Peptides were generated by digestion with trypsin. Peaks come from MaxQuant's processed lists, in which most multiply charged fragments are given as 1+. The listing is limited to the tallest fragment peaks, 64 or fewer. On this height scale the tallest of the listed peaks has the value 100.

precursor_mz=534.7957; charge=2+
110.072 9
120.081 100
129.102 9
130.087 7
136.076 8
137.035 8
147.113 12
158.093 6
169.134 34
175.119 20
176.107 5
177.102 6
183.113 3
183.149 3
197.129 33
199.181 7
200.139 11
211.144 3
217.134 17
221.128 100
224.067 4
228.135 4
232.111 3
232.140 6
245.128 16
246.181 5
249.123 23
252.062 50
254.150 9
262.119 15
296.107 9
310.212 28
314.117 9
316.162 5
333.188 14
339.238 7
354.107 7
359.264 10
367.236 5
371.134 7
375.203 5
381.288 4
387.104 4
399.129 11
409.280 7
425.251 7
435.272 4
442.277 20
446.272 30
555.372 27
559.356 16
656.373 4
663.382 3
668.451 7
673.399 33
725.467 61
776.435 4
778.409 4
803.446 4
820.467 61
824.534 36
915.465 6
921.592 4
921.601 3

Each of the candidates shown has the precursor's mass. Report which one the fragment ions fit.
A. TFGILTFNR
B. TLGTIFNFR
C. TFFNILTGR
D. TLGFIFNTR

Option C.

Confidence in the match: 0.99
Identified fragments:
- 175.119: y(1)
- 232.140: y(2)
- 333.188: y(3)
- 446.272: y(4)
- 559.356: y(5)
- 673.399: y(6)
- 820.467: y(7)
- 249.123: b(2)
- 158.093: y(1)-NH3
- 316.162: y(3)-NH3
- 656.373: y(6)-NH3
- 803.446: y(7)-NH3
- 221.128: a(2)
- 200.139: int. NI-CO
- 228.135: int. NI
- 262.119: int. FN
- 375.203: int. FNI
- 120.081: immonium F